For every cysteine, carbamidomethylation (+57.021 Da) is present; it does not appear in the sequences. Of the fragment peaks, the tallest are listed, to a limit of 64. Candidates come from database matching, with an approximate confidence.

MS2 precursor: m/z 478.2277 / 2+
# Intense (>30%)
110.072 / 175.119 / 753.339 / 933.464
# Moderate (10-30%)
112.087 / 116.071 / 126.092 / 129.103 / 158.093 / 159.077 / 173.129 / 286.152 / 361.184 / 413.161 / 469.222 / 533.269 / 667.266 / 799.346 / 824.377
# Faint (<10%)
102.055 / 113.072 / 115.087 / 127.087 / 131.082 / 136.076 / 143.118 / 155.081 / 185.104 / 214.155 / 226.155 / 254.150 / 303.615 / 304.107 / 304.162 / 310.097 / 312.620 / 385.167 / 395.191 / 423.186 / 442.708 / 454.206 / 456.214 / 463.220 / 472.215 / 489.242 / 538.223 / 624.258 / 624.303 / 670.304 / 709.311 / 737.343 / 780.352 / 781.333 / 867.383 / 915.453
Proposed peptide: ASLEQTER and a sodium ion in place of a proton (+21.982 Da), position not fixed by the fragments
ID confidence: probable
Other candidates: none in contention
Protein match: Myosin-4 (Myh4, Q5SX39)
Neutral mass: 954.441 Da
Peaks accounted for:
y1	175.12
a7	753.34
imm(R-NH3)	112.09
prec-H2O²⁺	469.22
y5-NH3	667.27
y1-NH3	158.09
y2-H2O	286.15
y4	533.27
b2	159.08
a2	131.08
b7	781.33
b4	423.19
b3-H2O	254.15
y2	304.16
a4	395.19
y6-NH3	780.35
y7-NH3	867.38
imm(E)	102.06
y7²⁺	442.71

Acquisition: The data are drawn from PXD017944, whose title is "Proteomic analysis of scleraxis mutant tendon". Species of origin: Mus musculus. The sample: material: plantaris tendon; genotype: scleraxis mutant; treatment: mechanical overload; time: 7 days overload; extract: 4 M guanidine-HCl soluble fraction. Proteins were cut into peptides with trypsin. Instrument: Q Exactive.